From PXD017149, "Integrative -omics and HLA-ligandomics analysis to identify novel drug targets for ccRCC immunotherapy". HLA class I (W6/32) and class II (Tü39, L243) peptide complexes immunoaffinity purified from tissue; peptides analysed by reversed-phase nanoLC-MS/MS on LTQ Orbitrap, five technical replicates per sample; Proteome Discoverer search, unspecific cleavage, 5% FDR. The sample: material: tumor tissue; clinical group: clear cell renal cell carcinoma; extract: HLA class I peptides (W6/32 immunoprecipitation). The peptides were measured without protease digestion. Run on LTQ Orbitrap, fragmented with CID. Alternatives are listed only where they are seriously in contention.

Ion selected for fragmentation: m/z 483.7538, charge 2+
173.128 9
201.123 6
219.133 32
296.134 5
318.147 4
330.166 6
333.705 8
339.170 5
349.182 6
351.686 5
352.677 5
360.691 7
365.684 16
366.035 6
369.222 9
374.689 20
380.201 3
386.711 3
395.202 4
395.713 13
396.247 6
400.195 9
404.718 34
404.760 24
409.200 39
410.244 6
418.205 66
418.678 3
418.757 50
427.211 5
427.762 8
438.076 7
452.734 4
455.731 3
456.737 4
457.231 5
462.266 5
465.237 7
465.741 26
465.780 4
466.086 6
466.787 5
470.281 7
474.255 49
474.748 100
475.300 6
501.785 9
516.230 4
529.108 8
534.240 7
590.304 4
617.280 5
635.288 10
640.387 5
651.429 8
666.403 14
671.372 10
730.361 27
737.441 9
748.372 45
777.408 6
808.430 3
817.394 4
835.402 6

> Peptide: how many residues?
9 amino acid residues.

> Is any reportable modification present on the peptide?
Negative.

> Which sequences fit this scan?
* SAHTHTLSL (0.99)

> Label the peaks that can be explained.
219.133: y2, 671.372: y6, 808.430: y7, 404.718: y7 2+, 296.134: b3, 534.240: b5, 635.288: b6, 318.147: b6 2+, 748.372: b7, 374.689: b7 2+, 835.402: b8, 418.205: b8 2+, 201.123: y2-H2O, 395.713: y7-H2O 2+, 516.230: b5-H2O, 617.280: b6-H2O, 730.361: b7-H2O, 365.684: b7-H2O 2+, 817.394: b8-H2O, 409.200: b8-H2O 2+, 474.748: parent-H2O 2+

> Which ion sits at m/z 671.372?
The peak at m/z 671.372 is the ion y6, which here means the last 6 residues (THTLSL), charge 1+.

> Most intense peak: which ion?
The peak at m/z 474.748 comes from parent-H2O 2+, that is, the whole peptide after loss of water.

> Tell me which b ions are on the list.
b3, b5, b6, b7 and b8.

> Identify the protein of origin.
Laminin subunit beta-2 (LAMB2, P55268), residues 1394 to 1402.